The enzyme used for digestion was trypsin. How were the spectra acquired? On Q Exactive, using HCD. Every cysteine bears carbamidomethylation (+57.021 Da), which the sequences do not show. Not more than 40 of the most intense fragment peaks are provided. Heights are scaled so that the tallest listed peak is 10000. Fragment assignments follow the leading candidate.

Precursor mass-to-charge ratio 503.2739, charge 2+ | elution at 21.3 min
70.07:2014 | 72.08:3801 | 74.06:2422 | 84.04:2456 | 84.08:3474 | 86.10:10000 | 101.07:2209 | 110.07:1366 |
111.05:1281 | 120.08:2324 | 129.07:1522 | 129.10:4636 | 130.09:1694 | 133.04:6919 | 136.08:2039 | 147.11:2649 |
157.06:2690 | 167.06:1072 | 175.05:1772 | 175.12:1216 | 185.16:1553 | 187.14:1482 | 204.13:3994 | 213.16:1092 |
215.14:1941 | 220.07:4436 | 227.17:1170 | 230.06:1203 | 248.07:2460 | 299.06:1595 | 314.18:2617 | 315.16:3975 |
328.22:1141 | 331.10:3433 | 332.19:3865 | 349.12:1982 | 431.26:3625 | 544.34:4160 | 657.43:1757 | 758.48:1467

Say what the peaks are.
147.11,y1 +K
204.13,y2 +G
332.19,y3 +Q
431.26,y4 +V
544.34,y5 +L
657.43,y6 +I
758.48,y7 +T
248.07,b2 +CS
349.12,b3 +T
129.10,y1-H2O
130.09,y1-NH3
314.18,y3-H2O
315.16,y3-NH3
230.06,b2-H2O
331.10,b3-H2O
133.04,a1
220.07,a2
185.16,LV-CO internal
187.14,TI-CO internal
213.16,LV internal
215.14,TI internal
227.17,IL internal
328.22,TIL internal
72.08,Imm-V
74.06,Imm-T
84.04,Imm-Q-NH3
84.08,Imm-K-NH3
86.10,Imm-L/I
101.07,Imm-Q

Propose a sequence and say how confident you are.
CSTILVQGK
Assignment confidence: 0.99

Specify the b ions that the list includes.
b2 and b3.